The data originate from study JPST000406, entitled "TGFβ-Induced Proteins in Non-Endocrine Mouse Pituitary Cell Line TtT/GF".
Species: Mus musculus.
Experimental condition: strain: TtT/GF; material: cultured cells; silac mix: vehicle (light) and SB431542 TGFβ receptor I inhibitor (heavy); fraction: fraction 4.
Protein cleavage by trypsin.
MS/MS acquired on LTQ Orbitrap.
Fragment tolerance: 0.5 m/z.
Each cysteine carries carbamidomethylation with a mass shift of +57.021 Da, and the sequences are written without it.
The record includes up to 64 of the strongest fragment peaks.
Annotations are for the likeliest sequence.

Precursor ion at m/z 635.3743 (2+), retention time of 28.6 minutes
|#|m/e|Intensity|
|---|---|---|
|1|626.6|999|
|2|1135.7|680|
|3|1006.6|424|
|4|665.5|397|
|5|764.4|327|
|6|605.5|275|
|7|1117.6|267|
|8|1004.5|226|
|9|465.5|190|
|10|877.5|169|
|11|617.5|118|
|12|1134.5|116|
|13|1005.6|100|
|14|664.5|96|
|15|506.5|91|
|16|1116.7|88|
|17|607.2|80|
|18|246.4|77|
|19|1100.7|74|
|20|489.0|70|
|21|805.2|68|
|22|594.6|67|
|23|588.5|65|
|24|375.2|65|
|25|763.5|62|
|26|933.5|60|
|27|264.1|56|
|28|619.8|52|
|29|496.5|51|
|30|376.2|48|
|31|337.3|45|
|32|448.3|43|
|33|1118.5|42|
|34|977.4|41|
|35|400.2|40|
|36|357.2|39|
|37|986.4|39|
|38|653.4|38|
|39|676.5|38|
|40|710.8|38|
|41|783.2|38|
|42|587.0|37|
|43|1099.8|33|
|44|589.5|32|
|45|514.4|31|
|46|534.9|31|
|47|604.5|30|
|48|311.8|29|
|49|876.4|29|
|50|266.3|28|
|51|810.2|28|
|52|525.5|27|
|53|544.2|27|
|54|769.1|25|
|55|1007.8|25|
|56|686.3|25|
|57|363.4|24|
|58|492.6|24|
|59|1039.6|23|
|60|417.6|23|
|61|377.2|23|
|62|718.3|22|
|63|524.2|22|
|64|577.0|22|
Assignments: 626.6: precursor-H2O++, 1135.7: y10, 1006.6: y9, 665.5: y6, 764.4: y7, 605.5: b5, 1117.6: b10, 1004.5: b9, 465.5: y4, 877.5: y8, 1005.6: b9 isotope, 506.5: b4, 1100.7: b10-NH3, 588.5: b5-NH3, 375.2: b3-H2O, 933.5: b8, 264.1: b2, 337.3: y3, 448.3: y4-NH3, 1118.5: b10 isotope, 676.5: b6, 589.5: b5-NH3 isotope, 266.3: y2
Call: K[Label:13C(6)]EELVAEQALK[Label:13C(6)]
Match confidence: 50%
Alternatives: K[Label:13C(6)]EELVAEQAIK[Label:13C(6)] (prob. 50%)